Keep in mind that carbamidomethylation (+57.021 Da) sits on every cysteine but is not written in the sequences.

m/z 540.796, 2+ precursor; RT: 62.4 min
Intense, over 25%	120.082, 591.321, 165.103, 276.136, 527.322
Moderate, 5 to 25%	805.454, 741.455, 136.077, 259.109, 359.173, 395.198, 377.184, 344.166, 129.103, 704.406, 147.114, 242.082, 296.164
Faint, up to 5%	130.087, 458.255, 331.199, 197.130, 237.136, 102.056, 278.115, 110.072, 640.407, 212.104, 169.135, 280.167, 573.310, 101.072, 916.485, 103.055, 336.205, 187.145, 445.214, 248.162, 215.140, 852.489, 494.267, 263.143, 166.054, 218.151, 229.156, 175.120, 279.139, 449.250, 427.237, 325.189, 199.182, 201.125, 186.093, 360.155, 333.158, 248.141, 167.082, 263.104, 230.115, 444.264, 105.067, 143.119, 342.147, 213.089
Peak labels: y1 147.114 | y2 248.162 | y3 395.198 | y4 494.267 | y5 591.321 | y5++ 296.164 | y6 704.406 | y7 805.454 | b2 276.136 | b3 377.184 | y1-H2O 129.103 | y1-NH3 130.087 | y3-CH4SO 331.199 | y5-CH4SO 527.322 | y5-H2O 573.310 | y6-CH4SO 640.407 | y7-CH4SO 741.455 | y8-NH3 916.485 | y8-H2O++ 458.255 | b2-NH3 259.109 | b3-H2O 359.173 | b3-NH3 360.155 | a2 248.141 | int. PV-CO 169.135 | int. TL-CO 187.145 | int. PV 197.130 | int. QT-H2O 212.104 | int. TL 215.140 | int. QT 230.115 | int. PVM[Oxidation] 344.166 | int. PVM[Oxidation]T 445.214 | Imm-Q 101.072 | Imm-F 120.082
Candidates: {"FQTLPVM[Oxidation]TK": "confident"}
Calculated monoisotopic mass: 1079.5685 Da | Matched intensity: 75% | Bond coverage: 7 of 8 | Source protein: Bactericidal permeability-increasing protein (BPI, P17213) | Protein positions: 221-229 | Species: Homo sapiens | Precursor neutral mass: 1079.577 Da | Stretches of unproven order: F1-Q2

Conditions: The biological material was derived from Homo sapiens. Experimental condition: material: saliva; clinical group: healthy; fraction: 2. The method of fragmentation was HCD.